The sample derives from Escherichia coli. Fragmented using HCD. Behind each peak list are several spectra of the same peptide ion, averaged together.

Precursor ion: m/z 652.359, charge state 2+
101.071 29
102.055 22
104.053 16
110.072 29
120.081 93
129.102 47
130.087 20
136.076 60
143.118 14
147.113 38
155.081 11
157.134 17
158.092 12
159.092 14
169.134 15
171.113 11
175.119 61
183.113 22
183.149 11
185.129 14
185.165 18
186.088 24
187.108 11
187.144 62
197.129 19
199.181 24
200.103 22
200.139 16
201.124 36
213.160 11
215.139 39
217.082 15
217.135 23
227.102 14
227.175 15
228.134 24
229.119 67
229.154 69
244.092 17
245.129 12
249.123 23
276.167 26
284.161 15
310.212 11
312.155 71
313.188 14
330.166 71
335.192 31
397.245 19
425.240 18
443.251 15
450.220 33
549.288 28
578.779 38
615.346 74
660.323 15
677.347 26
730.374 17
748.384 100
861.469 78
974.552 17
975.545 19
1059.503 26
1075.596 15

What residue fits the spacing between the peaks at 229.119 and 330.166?
Gap: 101.047 | Match: threonine (T) | Residue mass: 101.048

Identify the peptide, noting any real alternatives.
* LDTLLAQVDSTK	very strong, 99%

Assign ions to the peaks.
* 748.38 = y(7)
* 861.47 = y(8)
* 330.17 = b(3)
* 312.16 = b(3)-H2O
* 229.12 = b(2)
* 129.10 = y(1)-H2O
* 147.11 = y(1)
* 201.12 = a(2)
* 450.22 = y(4)
* 335.19 = y(3)
* 101.07 = imm Q
* 549.29 = y(5)
* 677.35 = y(6)
* 130.09 = y(1)-NH3
* 975.55 = y(9) isotope
* 425.24 = b(4)-H2O
* 730.37 = y(7)-H2O
* 974.55 = y(9)
* 660.32 = y(6)-NH3
* 443.25 = b(4)
* 1075.60 = y(10)
* 313.19 = int. LAQ